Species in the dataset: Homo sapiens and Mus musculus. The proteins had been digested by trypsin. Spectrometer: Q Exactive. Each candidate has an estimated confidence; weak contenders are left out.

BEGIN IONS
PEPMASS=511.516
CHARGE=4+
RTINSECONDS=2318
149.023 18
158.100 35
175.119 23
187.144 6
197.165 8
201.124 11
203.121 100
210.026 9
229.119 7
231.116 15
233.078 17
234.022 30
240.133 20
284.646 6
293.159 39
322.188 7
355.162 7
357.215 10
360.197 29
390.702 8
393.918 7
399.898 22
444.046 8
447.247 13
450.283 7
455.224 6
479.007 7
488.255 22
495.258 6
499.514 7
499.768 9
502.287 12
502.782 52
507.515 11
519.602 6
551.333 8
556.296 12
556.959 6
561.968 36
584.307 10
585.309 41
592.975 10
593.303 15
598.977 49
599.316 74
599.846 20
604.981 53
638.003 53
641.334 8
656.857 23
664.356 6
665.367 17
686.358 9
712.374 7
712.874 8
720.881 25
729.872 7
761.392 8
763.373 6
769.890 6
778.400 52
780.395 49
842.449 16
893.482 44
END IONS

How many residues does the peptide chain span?
18 residues.

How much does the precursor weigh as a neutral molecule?
2042.035 Da. Working: subtract the proton mass 1.00728 from the m/z, then multiply by 4.

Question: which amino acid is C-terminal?
Arginine, symbol R.

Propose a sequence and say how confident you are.
1. MVEKDQDGGRKLTPQGQR (confidence 99%)

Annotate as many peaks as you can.
a2 = 203.12 | y17^3+ = 638.00 | y16^3+ = 604.98 | b14^2+ = 778.40 | y5 = 585.31 | y5^2+ = 293.16 | y15^3+ = 561.97 | y3 = 360.20 | y13^2+ = 720.88 | y1 = 175.12 | y12^2+ = 656.86 | b4 = 488.26 | y11^3+ = 399.90 | y15^2+ = 842.45 | b2 = 231.12 | int VE-28 = 201.12 | y6 = 686.36 | y13-17^2+ 13C = 712.87 | int VE = 229.12 | b13^2+ = 729.87 | y13-17^2+ = 712.37 | b14-17^2+ = 769.89 | y5-17^2+ = 284.65
Likely co-fragmented peptide: KLDNTKFR [z=2] - y2 = 322.19 | b3 = 357.22 | y3 = 450.28 | y4 = 551.33 | y6 = 780.40 | y7 = 893.48